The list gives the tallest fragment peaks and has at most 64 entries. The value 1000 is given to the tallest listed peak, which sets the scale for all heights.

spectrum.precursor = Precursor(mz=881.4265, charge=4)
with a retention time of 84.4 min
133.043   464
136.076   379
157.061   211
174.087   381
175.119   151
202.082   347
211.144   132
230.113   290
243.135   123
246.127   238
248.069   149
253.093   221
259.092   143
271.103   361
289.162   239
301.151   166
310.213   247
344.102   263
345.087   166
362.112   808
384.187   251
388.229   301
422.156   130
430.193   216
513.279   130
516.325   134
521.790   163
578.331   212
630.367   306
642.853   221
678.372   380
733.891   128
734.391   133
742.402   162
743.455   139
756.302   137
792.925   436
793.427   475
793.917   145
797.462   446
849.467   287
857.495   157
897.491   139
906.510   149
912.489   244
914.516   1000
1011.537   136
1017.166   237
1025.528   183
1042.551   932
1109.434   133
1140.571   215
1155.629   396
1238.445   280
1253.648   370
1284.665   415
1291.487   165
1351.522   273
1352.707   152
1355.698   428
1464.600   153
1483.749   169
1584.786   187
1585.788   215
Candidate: NSC[Carbamidomethyl]ISEEERDAYEELLTQAEIQGNINKVNR (prob. 99%)
Calculated monoisotopic mass: 3521.6693 Da
Precursor error: +2.2 ppm
Share of listed intensity explained: 54%
Cleavages seen: 17 of 29
Protein's organism: Homo sapiens
Labelled peaks: 175.119 [y1], 289.162 [y2], 388.229 [y3], 516.325 [y4], 630.367 [y5], 743.455 [y6], 857.495 [y7], 914.516 [y8], 521.790 [y9²⁺], 578.331 [y10²⁺], 642.853 [y11²⁺], 678.372 [y12²⁺], 742.402 [y13²⁺], 792.925 [y14²⁺], 849.467 [y15²⁺], 202.082 [b2], 362.112 [b3], 897.491 [y8-NH3], 513.279 [y9-NH3²⁺], 733.891 [y13-NH3²⁺], 344.102 [b3-H2O], 345.087 [b3-NH3], 174.087 [a2], 230.113 [internal TQ], 243.135 [internal EL], 248.069 [internal SC[Carbamidomethyl]], 259.092 [internal EE], 301.151 [internal TQA], 422.156 [internal YEE], 430.193 [internal TQAE], 133.043 [imm C(cam)], 136.076 [imm Y], 734.391 [y13-NH3²⁺ 13C], 793.427 [y14²⁺ 13C]

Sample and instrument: Source organism: Homo sapiens. The sample: clinical group: histologically normal; time: fetal; material: liver; extract: basic reversed-phase peptide fractionation; method: basic reversed-phase fractionation, LTQ Orbitrap Elite; fraction: 18. The peptides come from proteins digested with trypsin. Fragmentation type: HCD.